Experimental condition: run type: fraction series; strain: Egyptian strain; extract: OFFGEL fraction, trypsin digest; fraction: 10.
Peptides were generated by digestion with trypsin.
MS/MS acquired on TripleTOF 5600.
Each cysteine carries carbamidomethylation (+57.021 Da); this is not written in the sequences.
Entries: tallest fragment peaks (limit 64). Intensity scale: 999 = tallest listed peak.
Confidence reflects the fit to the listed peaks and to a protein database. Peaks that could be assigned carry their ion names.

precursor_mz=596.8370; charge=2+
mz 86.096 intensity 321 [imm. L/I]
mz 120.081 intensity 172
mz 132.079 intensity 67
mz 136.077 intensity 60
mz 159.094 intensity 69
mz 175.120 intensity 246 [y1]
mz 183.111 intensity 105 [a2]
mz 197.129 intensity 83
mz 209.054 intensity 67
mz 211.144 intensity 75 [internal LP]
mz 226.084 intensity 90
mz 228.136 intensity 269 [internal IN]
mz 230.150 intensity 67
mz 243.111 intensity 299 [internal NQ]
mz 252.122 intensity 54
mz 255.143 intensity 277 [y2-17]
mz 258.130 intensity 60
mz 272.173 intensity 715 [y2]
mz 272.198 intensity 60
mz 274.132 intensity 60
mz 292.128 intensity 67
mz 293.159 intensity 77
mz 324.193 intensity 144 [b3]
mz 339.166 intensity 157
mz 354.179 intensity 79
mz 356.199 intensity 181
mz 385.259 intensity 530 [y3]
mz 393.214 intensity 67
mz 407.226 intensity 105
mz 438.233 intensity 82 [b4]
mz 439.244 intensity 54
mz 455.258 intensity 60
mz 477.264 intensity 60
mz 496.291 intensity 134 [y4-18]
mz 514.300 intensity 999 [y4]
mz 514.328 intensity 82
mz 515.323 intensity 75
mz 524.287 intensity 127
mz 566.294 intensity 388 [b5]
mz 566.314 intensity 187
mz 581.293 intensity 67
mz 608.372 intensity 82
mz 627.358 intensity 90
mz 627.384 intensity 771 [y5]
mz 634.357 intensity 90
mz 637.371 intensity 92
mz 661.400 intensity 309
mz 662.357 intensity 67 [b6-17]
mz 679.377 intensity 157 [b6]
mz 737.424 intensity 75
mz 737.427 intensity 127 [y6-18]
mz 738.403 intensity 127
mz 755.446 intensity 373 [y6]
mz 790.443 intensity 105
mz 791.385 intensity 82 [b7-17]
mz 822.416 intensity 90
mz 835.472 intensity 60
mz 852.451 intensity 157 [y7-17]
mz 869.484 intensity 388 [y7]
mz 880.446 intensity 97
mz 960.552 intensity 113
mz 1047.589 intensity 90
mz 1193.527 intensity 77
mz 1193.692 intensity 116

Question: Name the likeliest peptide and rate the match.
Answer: [-17.0265]-QVINQIELPR
Probability correct: 0.99
Likely co-fragmented peptide: FSGLEPIYIR/2 at m/z 597.83, with b3 292.128, y5 661.400, y6 790.443, y8 960.552, y9 1047.589